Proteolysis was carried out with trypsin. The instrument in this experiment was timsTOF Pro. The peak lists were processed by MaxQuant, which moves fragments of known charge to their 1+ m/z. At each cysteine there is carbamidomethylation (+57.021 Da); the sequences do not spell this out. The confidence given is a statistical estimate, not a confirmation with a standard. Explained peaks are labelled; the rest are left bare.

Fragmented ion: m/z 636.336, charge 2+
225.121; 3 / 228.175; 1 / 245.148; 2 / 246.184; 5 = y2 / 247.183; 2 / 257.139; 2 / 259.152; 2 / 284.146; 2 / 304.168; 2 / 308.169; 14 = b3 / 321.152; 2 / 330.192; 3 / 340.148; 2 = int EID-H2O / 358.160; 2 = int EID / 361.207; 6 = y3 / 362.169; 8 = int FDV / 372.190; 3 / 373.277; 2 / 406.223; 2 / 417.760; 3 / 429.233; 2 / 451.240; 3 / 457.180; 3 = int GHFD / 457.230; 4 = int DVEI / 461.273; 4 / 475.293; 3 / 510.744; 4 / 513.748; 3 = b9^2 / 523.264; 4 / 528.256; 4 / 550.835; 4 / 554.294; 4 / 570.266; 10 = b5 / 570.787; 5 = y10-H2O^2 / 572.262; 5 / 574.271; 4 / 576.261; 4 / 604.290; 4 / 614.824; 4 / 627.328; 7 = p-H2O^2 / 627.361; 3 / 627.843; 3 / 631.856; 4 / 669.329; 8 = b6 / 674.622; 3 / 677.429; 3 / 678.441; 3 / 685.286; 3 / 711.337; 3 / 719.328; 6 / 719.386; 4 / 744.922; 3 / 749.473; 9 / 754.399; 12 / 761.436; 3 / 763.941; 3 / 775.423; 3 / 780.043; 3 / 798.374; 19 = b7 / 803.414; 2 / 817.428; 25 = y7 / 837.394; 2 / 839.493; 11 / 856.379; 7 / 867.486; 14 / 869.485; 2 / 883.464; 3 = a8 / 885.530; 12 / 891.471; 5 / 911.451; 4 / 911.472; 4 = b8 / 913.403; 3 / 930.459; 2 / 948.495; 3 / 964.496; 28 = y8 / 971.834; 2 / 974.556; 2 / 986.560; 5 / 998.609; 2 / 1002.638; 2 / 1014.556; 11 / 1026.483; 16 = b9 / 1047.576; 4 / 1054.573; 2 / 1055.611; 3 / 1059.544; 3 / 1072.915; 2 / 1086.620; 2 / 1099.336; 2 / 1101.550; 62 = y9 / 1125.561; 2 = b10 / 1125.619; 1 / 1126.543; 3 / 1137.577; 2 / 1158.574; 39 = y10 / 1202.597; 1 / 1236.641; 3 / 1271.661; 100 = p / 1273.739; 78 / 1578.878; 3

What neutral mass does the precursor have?
1270.657 Da; that is (m/z − 1.00728) times 2.

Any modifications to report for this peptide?
Nope.

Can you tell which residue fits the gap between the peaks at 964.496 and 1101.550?
A residue mass of 137.059, that of histidine (H), matches the observed gap of 137.054.

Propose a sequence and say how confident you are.
IGHFDVEIDVK (confidence 99%)

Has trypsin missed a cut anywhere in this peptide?
No missed cleavages.

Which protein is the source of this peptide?
Adenosylhomocysteinase (Ahcy, P50247), residues 299 to 309 (not unique: other genes encoding it, 3).

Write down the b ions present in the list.
b3, b5, b6, b7, b8, b9 and b10.